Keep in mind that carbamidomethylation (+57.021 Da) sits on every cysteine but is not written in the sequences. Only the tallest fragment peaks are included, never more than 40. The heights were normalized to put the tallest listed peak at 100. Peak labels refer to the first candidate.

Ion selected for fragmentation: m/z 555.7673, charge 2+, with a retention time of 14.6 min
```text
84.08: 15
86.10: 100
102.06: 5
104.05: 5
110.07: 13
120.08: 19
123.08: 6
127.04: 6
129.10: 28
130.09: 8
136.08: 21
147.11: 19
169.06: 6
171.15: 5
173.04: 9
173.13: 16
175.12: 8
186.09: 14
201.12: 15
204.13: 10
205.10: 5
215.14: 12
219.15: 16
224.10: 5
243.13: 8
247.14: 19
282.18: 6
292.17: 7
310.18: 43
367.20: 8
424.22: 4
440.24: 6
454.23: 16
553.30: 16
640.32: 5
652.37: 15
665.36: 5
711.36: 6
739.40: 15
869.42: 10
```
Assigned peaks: 147.11 y1; 310.18 y2; 424.22 y3; 665.36 y5; 186.09 b2; 129.10 y1-H2O; 130.09 y1-NH3; 292.17 y2-H2O; 169.06 b2-NH3; 215.14 internal-EI-CO; 243.13 internal-EI; 84.08 imm. K-NH3; 86.10 imm. L/I; 102.06 imm. E; 104.05 imm. M; 136.08 imm. Y
Candidates, best first:
1. ANMEIQNYK (prob. 0.99)
Mods: none | Molecular formula: C47H75N13O16S | Calculated monoisotopic mass: 1109.5175 Da | Error: +2.3 ppm | Bonds covered: 5 of 8 | Source protein: Uncharacterized protein (NITMOv2_1002, A0A0K2G9A6) | Taxon: Nitrospira moscoviensis | Precursor neutral mass: 1109.520 Da | Residues the ladder does not order: A1-N2, M3-E4, I5-Q6

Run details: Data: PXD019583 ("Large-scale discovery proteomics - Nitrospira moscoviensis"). Sample organism: Nitrospira moscoviensis. Recorded for this sample: strain: M-1; genome: NZ_CP011801.1; material: cells; medium: NOB mineral salts medium with nitrite; setting: membrane bioreactor, steady state; extract: membrane protein fraction (DDM solubilised). Digestion enzyme: trypsin. Recorded on Q Exactive.